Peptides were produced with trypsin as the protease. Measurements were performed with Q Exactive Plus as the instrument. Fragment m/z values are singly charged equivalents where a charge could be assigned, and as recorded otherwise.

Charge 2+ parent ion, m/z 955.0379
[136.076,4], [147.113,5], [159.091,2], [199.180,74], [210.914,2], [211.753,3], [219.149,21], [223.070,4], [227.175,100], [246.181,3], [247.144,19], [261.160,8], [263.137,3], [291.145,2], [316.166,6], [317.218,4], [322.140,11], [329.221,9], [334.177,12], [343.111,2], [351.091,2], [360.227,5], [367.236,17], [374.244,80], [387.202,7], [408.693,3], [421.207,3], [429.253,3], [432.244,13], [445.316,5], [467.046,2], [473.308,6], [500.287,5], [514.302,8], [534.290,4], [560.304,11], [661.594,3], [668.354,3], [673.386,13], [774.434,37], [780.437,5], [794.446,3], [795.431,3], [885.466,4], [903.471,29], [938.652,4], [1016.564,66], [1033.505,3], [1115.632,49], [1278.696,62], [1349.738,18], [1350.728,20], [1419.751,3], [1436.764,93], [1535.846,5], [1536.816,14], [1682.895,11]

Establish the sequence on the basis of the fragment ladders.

Precursor m/z 955.0379 at 2+ works out to 1908.061 Da neutral mass.

y series, read from the C-terminus, beginning at water plus a proton (19.018):
y1 147.113: +128.095 = K
y2 246.181: +99.068 = V
y3 317.218: +71.037 = A
y4 432.244: +115.026 = D
y5 560.304: +128.060 = Q
y6 673.386: +113.082 = L/I
y7 774.434: +101.048 = T
y8 903.471: +129.037 = E
y9 1016.564: +113.093 = L/I
y10 1115.632: +99.068 = V
y11 1278.696: +163.064 = Y
y12 1349.738: +71.042 = A
y13 1436.764: +87.026 = S
y14 1535.846: +99.082 = V
y15 1682.895: +147.049 = F
What remains between the final y ion and the whole peptide (MH+)? 226.17 = a mass that would fit L/I + L/I

b series from the N-terminal end, starting value H+ (1.007):
b2 227.175: +226.168 = a mass that would fit L/I + L/I
b3 374.244: +147.069 = F
b4 473.308: +99.064 = V
b? 794.446: +321.138 = residues left unassigned

The steps fix [226.168]FVSAYVLETLQDAVK, where a mass stands for residues that they leave open. Mass does not tell L from I, so L stands for either.

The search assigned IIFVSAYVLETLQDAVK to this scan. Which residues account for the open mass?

The gap of 226.168 is II, calculated 226.168.
The whole peptide comes to 1908.061 Da, against 1908.061 measured.

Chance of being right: 99%
Ion assignments: imm. Y = 136.076, y1 = 147.113, a2 = 199.180, internal-FV-28 = 219.149, b2 = 227.175, y2 = 246.181, internal-FV = 247.144, internal-IF = 261.160, internal-YV = 263.137, internal-FVS-18 = 316.166, y3 = 317.218, internal-SAY = 322.140, internal-FVS = 334.177, internal-IFV = 360.227, b3 = 374.244, internal-VSAY = 421.207, y4 = 432.244, a4 = 445.316, b4 = 473.308, y5 = 560.304, y6 = 673.386, y7 = 774.434, b7 = 794.446, y8-18 = 885.466, y8 = 903.471, y9 = 1016.564, y10 = 1115.632, y11 = 1278.696, y12 = 1349.738, y13-17 = 1419.751, y13 = 1436.764, y14 = 1535.846, y15 = 1682.895